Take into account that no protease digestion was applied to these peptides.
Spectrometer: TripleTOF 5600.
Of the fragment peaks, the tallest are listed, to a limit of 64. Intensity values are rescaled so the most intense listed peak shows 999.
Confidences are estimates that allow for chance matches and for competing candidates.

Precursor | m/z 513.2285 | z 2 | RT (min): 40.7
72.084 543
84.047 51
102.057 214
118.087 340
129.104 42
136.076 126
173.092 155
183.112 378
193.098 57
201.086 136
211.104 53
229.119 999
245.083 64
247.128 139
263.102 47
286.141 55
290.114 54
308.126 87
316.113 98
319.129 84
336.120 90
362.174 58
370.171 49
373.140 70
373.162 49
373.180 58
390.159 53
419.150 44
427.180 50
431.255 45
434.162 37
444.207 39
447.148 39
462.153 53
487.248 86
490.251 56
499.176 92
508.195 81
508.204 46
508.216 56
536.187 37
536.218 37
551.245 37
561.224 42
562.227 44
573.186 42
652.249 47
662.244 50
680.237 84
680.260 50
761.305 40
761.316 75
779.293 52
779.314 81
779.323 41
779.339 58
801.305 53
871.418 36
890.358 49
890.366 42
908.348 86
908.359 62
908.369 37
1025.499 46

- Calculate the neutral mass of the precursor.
  The expression (m/z − 1.00728) × 2 evaluates to 1024.442 Da.

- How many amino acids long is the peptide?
  It contains 10 residues.

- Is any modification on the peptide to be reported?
  No, there is none to report.

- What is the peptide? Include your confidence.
  AEDGYSGVEV - 0.99

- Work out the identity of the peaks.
  118.087 -> y1, 136.076 -> imm. Y, 173.092 -> a2, 201.086 -> b2, 229.119 -> y2-H2O, 247.128 -> y2, 286.141 -> int GVE, 290.114 -> int GYS-H2O, 308.126 -> int GYS, 316.113 -> b3, 336.120 -> int DGY, 373.140 -> b4, 490.251 -> y5, 662.244 -> b7-H2O, 680.260 -> b7, 761.305 -> b8-H2O, 779.323 -> b8, 890.358 -> b9-H2O, 908.359 -> b9

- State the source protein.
  Small ribosomal subunit protein uS3 (RPS3, P23396), residues 30 to 39.

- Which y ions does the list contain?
  y1, y2 and y5.

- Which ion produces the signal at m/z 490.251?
  That's y5 at m/z 490.251, in other words the last 5 residues (SGVEV), charge 1+.

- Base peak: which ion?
  m/z 229.119 is y2-H2O: the last 2 residues (EV), charge 1+ after loss of water.